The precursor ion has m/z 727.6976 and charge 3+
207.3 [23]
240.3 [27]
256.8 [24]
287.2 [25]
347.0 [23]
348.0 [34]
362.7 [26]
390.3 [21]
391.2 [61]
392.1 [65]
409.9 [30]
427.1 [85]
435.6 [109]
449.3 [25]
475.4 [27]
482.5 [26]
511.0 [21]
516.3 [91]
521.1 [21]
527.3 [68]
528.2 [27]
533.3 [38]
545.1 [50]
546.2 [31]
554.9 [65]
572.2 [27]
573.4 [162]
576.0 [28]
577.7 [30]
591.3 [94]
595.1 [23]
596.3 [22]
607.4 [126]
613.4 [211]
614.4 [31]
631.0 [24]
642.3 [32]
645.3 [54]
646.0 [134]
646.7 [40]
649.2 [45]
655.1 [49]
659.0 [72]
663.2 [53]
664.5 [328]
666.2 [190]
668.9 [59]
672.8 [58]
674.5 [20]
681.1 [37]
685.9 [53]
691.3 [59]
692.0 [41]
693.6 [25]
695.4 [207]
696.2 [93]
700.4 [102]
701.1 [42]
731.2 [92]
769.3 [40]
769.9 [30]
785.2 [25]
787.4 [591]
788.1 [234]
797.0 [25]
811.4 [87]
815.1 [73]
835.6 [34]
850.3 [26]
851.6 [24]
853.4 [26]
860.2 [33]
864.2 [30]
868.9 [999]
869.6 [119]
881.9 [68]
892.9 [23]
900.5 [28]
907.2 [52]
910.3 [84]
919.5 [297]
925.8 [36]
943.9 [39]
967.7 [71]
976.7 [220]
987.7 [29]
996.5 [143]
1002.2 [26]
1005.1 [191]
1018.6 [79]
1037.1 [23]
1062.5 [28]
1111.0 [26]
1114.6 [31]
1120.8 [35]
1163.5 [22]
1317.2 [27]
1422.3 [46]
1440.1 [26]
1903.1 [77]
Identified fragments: 516.3 y5; 613.4 y6; 869.6 y8; 435.6 y8++; 573.4 y10++; 666.2 y11++; 731.2 y12++; 787.4 y13++; 868.9 y14++; 919.5 y15++; 976.7 y16++; 1005.1 y17++; 850.3 b7; 785.2 b12++; 851.6 y8-H2O; 607.4 y15-H2O+++; 664.5 y17-H2O+++; 427.1 b4-H2O; 591.3 b5-NH3 or b9-H2O++; 614.4 y6 M+1
Best candidate: (cam)-DGNTYLEWYLQKPGQSPK
Match confidence: 75%
Alternative assignments: D(cam)GNTYLEWYLQKPGQSPK (prob. 15%)
The site of the modification is ambiguous.
Observed mass: 2180.071 Da

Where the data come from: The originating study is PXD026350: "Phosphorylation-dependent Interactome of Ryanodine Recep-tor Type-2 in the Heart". The material is from Mus musculus. The sample: material: heart ventricle lysate. Proteins were proteolysed with trypsin. MS instrument: LTQ Orbitrap Discovery | fragmentation: CID. Fragment m/z values are accurate only to about 0.5.